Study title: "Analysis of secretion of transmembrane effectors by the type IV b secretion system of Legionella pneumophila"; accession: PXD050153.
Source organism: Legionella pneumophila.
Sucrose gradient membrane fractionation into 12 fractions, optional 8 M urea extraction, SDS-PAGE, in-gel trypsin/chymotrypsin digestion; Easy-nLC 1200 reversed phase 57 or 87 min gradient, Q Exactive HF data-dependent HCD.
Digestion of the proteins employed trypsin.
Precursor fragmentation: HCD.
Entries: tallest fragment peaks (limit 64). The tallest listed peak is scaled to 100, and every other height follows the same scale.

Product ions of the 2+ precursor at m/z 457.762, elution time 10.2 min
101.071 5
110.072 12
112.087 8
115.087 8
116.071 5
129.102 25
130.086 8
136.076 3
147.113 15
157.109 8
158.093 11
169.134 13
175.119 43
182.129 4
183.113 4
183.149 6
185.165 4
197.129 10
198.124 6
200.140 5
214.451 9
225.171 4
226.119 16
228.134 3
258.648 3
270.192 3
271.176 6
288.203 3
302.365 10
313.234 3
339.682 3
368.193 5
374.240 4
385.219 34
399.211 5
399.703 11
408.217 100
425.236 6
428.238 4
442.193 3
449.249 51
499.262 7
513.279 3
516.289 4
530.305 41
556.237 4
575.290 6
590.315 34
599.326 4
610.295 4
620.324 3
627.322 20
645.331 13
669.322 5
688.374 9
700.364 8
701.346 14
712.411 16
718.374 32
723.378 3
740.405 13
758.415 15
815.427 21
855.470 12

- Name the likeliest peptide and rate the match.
  RIDNQLR
Confidence in the match: 0.99

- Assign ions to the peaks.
  y1 = 175.119; y2 = 288.203; y4 = 530.305; y5 = 645.331; y6 = 758.415; b2 = 270.192; b3 = 385.219; b4 = 499.262; b5 = 627.322; b6 = 740.405; y1-H2O = 157.109; y1-NH3 = 158.093; y2-NH3 = 271.176; y4-NH3 = 513.279; b3-NH3 = 368.193; b5-NH3 = 610.295; b6-NH3 = 723.378; a5 = 599.326; a6 = 712.411; precursor-NH3 2+ = 449.249; immonium Q = 101.071; immonium R-NH3 = 112.087